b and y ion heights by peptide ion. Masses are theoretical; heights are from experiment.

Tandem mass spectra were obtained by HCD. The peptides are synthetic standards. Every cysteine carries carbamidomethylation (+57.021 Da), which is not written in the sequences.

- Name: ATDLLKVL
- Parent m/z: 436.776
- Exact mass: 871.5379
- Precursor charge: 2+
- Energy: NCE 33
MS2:
[132.102, 548] "y_1"
[173.092, 967] "b_2"
[231.170, 269] "y_2"
[288.119, 677] "b_3"
[359.265, 999] "y_3"
[401.203, 354] "b_4"
[472.349, 730] "y_4"
[514.287, 183] "b_5"
[585.433, 365] "y_5"
[700.460, 559] "y_6"
[741.451, 226] "b_7"
[801.508, 75] "y_7"

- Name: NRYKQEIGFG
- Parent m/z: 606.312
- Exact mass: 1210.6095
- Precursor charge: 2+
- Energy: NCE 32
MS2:
[223.108, 509] "y_2"
[271.151, 230] "b_2"
[280.129, 200] "y_3"
[345.688, 130] "b_5^2+"
[393.213, 100] "y_4"
[410.209, 559] "b_6^2+"
[434.215, 260] "b_3"
[466.751, 470] "b_7^2+"
[495.262, 240] "b_8^2+"
[562.310, 430] "b_4"
[568.796, 150] "b_9^2+"
[690.368, 390] "b_5"
[819.411, 999] "b_6"
[932.495, 450] "b_7"
[989.516, 430] "b_8"

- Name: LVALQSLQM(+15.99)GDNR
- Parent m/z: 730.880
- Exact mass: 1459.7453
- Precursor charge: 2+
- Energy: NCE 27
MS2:
[175.119, 259] "y_1"
[213.160, 647] "b_2"
[284.197, 999] "b_3"
[289.162, 351] "y_2"
[397.281, 185] "b_4"
[461.210, 259] "y_4"
[532.743, 222] "y_9^2+"
[589.285, 240] "y_10^2+"
[608.246, 296] "y_5"
[624.804, 240] "y_11^2+"
[736.304, 370] "y_6"
[849.388, 259] "y_7"
[936.420, 980] "y_8"
[1064.479, 814] "y_9"
[1177.563, 259] "y_10"
[1248.600, 370] "y_11"

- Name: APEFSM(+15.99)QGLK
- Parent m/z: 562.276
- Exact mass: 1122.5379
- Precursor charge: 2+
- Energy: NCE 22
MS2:
[147.113, 50] "y_1"
[169.097, 140] "b_2"
[260.197, 10] "y_2"
[298.140, 130] "b_3"
[317.218, 30] "y_3"
[340.176, 10] "y_6^2+"
[445.208, 50] "b_4"
[445.277, 30] "y_4"
[478.231, 40] "y_8^2+"
[526.758, 999] "y_9^2+"
[532.240, 20] "b_5"
[592.312, 30] "y_5"
[679.344, 150] "y_6"
[807.334, 10] "b_7"
[826.413, 190] "y_7"
[955.455, 200] "y_8"
[977.440, 30] "b_9"
[1052.508, 10] "y_9"

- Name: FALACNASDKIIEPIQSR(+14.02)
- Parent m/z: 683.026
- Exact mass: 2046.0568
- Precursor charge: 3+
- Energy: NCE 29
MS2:
[189.135, 20] "y_1"
[219.113, 699] "b_2"
[276.167, 40] "y_2"
[307.685, 230] "y_5^2+"
[332.197, 310] "b_3"
[403.234, 80] "b_4"
[404.225, 140] "y_3"
[517.309, 50] "y_4"
[539.753, 50] "b_10^2+"
[596.295, 50] "b_11^2+"
[606.851, 10] "y_10^2+"
[614.362, 969] "y_5"
[650.367, 60] "y_11^2+"
[677.308, 10] "b_6"
[685.886, 80] "y_12^2+"
[742.907, 200] "y_13^2+"
[743.405, 739] "y_6"
[748.345, 20] "b_7"
[822.922, 679] "y_14^2+"
[835.377, 10] "b_8"
[856.489, 500] "y_7"
[858.441, 999] "y_15^2+"
[914.983, 819] "y_16^2+"
[950.501, 230] "y_17^2+"
[969.573, 160] "y_8"
[1078.499, 90] "b_10"
[1097.668, 50] "y_9"
[1191.583, 110] "b_11"
[1212.695, 20] "y_10"
[1299.727, 40] "y_11"
[1370.764, 10] "y_12"

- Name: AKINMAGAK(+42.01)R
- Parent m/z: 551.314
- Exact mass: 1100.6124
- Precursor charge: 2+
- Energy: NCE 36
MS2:
[175.119, 150] "y_1"
[200.139, 430] "b_2"
[313.223, 160] "b_3"
[473.283, 250] "y_4"
[515.795, 90] "y_9^2+"
[544.320, 440] "y_5"
[558.307, 20] "b_5"
[675.361, 390] "y_6"
[789.404, 999] "y_7"
[902.488, 789] "y_8"

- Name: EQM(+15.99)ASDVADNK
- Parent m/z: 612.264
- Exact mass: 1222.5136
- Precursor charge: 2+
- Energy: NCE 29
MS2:
[147.113, 60] "y_1"
[258.108, 270] "b_2"
[261.156, 450] "y_2"
[376.183, 300] "y_3"
[447.220, 669] "y_4"
[483.713, 250] "y_9^2+"
[546.288, 380] "y_5"
[661.315, 430] "y_6"
[748.347, 999] "y_7"
[819.384, 959] "y_8"
[966.420, 609] "y_9"

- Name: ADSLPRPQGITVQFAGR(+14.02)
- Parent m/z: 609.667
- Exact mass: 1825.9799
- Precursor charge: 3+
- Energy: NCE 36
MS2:
[187.071, 160] "b_2"
[189.135, 100] "y_1"
[246.156, 50] "y_2"
[274.103, 180] "b_3"
[317.193, 100] "y_3"
[461.741, 20] "b_9^2+"
[464.262, 200] "y_4"
[592.320, 240] "y_5"
[594.330, 40] "y_11^2+"
[640.341, 20] "b_6"
[672.381, 30] "y_12^2+"
[691.389, 130] "y_6"
[720.907, 999] "y_13^2+"
[737.394, 20] "b_7"
[777.449, 80] "y_14^2+"
[792.436, 170] "y_7"
[820.965, 340] "y_15^2+"
[865.453, 20] "b_8"
[878.479, 70] "y_16^2+"
[922.474, 110] "b_9"
[962.542, 60] "y_9"
[1035.558, 40] "b_10"
[1090.600, 10] "y_10"
[1136.606, 30] "b_11"
[1187.653, 100] "y_11"

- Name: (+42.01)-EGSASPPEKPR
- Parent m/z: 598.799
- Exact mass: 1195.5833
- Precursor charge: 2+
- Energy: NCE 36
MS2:
[175.119, 40] "y_1"
[229.082, 170] "b_2"
[272.172, 150] "y_2"
[313.685, 160] "y_5^2+"
[316.114, 170] "b_3"
[362.211, 609] "y_6^2+"
[387.151, 90] "b_4"
[400.267, 150] "y_3"
[405.727, 90] "y_7^2+"
[441.246, 10] "y_8^2+"
[474.183, 30] "b_5"
[484.762, 20] "y_9^2+"
[513.272, 50] "y_10^2+"
[529.309, 40] "y_4"
[626.362, 430] "y_5"
[723.415, 999] "y_6"
[810.447, 420] "y_7"
[881.484, 200] "y_8"
[968.516, 40] "y_9"
[1025.537, 90] "y_10"

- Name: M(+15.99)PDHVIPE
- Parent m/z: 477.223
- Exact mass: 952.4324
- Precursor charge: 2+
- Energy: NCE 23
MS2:
[245.113, 999] "y_2"
[355.171, 30] "b_6^2+"
[358.197, 20] "y_3"
[403.697, 20] "b_7^2+"
[497.181, 20] "b_4"
[596.250, 130] "b_5"
[709.334, 779] "b_6"

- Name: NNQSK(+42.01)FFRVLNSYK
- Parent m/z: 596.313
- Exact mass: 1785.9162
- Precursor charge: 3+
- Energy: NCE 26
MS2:
[147.113, 50] "y_1"
[229.093, 130] "b_2"
[357.152, 50] "b_3"
[440.256, 20] "y_7^2+"
[511.251, 40] "y_4"
[513.790, 140] "y_8^2+"
[587.324, 290] "y_9^2+"
[624.335, 10] "y_5"
[672.377, 240] "y_10^2+"
[715.893, 999] "y_11^2+"
[779.922, 739] "y_12^2+"
[836.944, 120] "y_13^2+"

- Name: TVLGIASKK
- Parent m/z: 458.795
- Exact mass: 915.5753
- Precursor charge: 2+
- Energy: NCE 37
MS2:
[147.113, 539] "y_1"
[201.123, 849] "b_2"
[275.208, 290] "y_2"
[314.207, 20] "b_3"
[358.737, 60] "y_7^2+"
[362.240, 350] "y_3"
[371.229, 40] "b_4"
[433.277, 380] "y_4"
[546.361, 140] "y_5"
[603.382, 729] "y_6"
[716.466, 999] "y_7"
[815.535, 20] "y_8"

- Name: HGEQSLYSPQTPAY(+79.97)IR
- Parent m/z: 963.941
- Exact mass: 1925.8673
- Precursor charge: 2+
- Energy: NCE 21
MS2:
[175.119, 80] "y_1"
[195.088, 100] "b_2"
[324.130, 70] "b_3"
[652.305, 230] "b_6"
[699.323, 569] "y_5"
[800.370, 130] "y_6"
[815.368, 579] "b_7"
[866.901, 100] "y_14^2+"
[895.411, 130] "y_15^2+"
[902.400, 809] "b_8"
[1025.482, 999] "y_8"
[1112.514, 649] "y_9"
[1127.512, 110] "b_10"
[1228.559, 420] "b_11"
[1275.577, 400] "y_10"
[1475.693, 70] "y_12"

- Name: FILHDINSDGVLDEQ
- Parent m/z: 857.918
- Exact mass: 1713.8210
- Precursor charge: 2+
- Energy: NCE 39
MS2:
[147.076, 999] "y_1"
[261.160, 220] "b_2"
[276.119, 90] "y_2"
[374.244, 30] "b_3"
[391.146, 60] "y_3"
[504.230, 40] "y_4"
[511.303, 200] "b_4"
[556.772, 10] "b_10^2+"
[626.330, 679] "b_5"
[739.414, 200] "b_6"
[853.457, 120] "b_7"
[940.489, 40] "b_8"
[1055.516, 90] "b_9"
[1112.537, 270] "b_10"
[1211.605, 80] "b_11"